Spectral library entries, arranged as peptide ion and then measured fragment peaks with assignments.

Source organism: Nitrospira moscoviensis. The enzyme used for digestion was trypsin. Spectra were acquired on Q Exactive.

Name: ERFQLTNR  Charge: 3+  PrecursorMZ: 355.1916
74.06 14 imm(T)
84.04 57 imm(E-H2O)
84.08 30
86.10 100 imm(L/I)
91.06 74
101.07 10 imm(Q)
102.06 7 a1
104.05 18
106.05 14
110.07 26
112.09 9 imm(R-NH3)
120.08 64 imm(F)
129.10 29
130.07 6
130.09 13
136.08 21
143.12 5
146.06 6
147.11 20
158.09 5 y1-NH3
161.10 8
174.05 14
175.12 51 y1
177.09 14
187.09 6
189.09 14
197.13 5
239.11 8
249.18 60
251.15 6
253.09 38
255.08 12
255.11 4
268.14 18 b2-H2O
268.98 11
269.12 9 b2-NH3
272.13 10 y2-NH3
285.01 69
286.15 11 b2
289.16 18 y2
290.14 9
303.02 13
310.18 8
312.18 5
312.87 6
336.13 9
337.51 6
339.86 7
357.87 4
373.08 8
373.18 6 y3-NH3
387.21 5
390.21 46 y3
415.21 8 b3-H2O
421.18 30
432.23 18 internal RFQ
433.23 9
450.24 7
503.29 13 y4
533.28 5 a4
543.26 6 b4-H2O
560.31 13
561.27 7 b4
733.36 4
Estimated confidence: 0.99

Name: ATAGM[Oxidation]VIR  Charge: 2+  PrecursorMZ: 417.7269
70.07 34
72.08 36 imm(V)
72.47 11
72.47 5
74.06 24 imm(T)
83.06 8
84.04 5
84.08 100
86.10 26 imm(L/I)
100.08 29
104.05 4 imm(M)
110.06 7
110.07 33
112.08 4
112.09 11 imm(R-NH3)
113.07 5
115.09 9
120.08 24
127.09 13
129.10 79
130.09 41
133.04 9
136.08 9
141.10 6
145.10 47 a2
147.11 46
155.08 30 b2-H2O
158.09 8 y1-NH3
173.09 26 b2
175.12 40 y1
183.07 5
186.09 11
186.12 14
187.11 6
204.13 18
215.08 8
226.12 6 b3-H2O
227.10 5
232.11 23
244.17 6
264.17 6
287.15 35
288.20 7 y2
299.68 5
299.92 4
304.17 16
345.18 4
346.97 4
373.91 5
387.27 10 y3
470.31 6 y4-CH4SO
527.33 20 y5-CH4SO
530.27 17
534.30 4 y4
576.29 13
591.33 18 y5
598.37 34 y6-CH4SO
603.32 6
613.31 4
632.31 4
660.34 7 b7
662.36 8 y6
688.34 10
706.35 7
Estimated confidence: 0.99

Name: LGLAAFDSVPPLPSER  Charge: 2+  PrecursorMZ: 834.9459
120.07 3
120.08 34 imm(F)
129.07 4
129.10 15
130.09 4
136.07 9
143.12 6 a2
147.11 4
157.13 5 internal LA-CO
158.09 4 y1-NH3
159.09 4
165.10 7
169.13 3 internal VP-CO
171.11 7 b2
175.12 19 y1
183.15 6 internal PL-CO
185.13 7 internal LA
185.16 18
186.09 5
197.13 8 internal VP
211.14 8 internal PL
212.10 4
213.16 9
219.11 4 internal AF
221.90 3
225.10 3
240.13 3
242.15 15 internal GLA
259.11 4
268.16 3
269.12 6
284.20 12 b3
285.19 6
300.15 3
308.20 4 internal PPL
310.21 8
313.18 14 internal GLAA
327.24 6
333.15 3
339.20 5
361.18 12
398.22 4
398.28 6
432.26 3
452.29 4
460.26 3
470.32 3
471.21 3
488.24 18 y4
533.23 3
698.38 7 y6
772.86 3
778.41 11 y15++
795.43 100 y7
841.34 3
894.50 8 y8
962.49 3
981.53 16 y9
1096.56 15 y10
1176.57 3
1243.63 22 y11
1245.65 3
1314.67 11 y12
1385.70 4 y13
Estimated confidence: 0.99

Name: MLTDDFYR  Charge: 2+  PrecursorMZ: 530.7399
74.06 12 imm(T)
75.26 4
84.04 20
84.08 17
86.10 100 imm(L/I)
101.07 10
102.05 19
104.05 56 imm(M)
110.07 12
115.09 4
120.08 28 imm(F)
129.10 24
130.09 5
133.06 7
136.07 29 imm(Y)
143.12 7
147.11 7
155.12 3
158.09 9 y1-NH3
167.02 18
169.13 17
172.11 31
175.11 5
175.12 37 y1
183.11 4
185.13 4
185.16 16
187.07 4
197.13 16 internal LT-H2O
200.14 4
201.12 6
204.13 5
210.02 6
215.14 10 internal LT
217.14 77 a2
220.93 9
230.08 7
239.12 6
239.92 3
245.13 8 b2
255.14 6
256.15 7
278.15 5
296.19 5
297.20 6
301.03 4
312.18 6
323.02 4
332.11 4 internal TDD
356.20 8
371.23 5
372.23 5
400.23 8
401.23 8
401.28 4
470.39 4
485.25 17 y3
486.25 5
600.27 13 y4
715.30 8 y5
816.34 30 y6
836.17 7
867.35 4
929.42 8 y7
Estimated confidence: 0.99